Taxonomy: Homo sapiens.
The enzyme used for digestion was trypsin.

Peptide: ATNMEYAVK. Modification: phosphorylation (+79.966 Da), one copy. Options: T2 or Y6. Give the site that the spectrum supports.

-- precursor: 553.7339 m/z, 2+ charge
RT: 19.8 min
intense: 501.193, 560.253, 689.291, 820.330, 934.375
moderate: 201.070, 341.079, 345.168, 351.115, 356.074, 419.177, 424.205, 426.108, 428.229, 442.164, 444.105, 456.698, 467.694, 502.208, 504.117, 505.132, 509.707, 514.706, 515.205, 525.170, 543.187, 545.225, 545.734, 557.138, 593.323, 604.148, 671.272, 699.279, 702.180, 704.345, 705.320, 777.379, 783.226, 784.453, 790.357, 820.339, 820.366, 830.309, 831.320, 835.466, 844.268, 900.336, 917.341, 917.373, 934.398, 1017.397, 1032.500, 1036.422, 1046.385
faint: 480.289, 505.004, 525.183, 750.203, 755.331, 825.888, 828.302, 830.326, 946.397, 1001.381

The modification is placed on Y6, which gives ATNMEY[Phospho]AVK. It is Y6, and not T2, that fits y5 at 689.291, y6 at 820.330 and y7 at 934.375.

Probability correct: 0.99
Fragment matches:
ion	m/z
y5	689.291
y7	934.375
y6	820.330
y4	560.253
y7 2+	467.694
y7-NH3	917.341
internal-MEY[Phospho]	504.117
y8-NH3 2+	509.707
precursor-NH3 2+	545.225
internal-EY[Phospho]AV	543.187
b7-NH3	844.268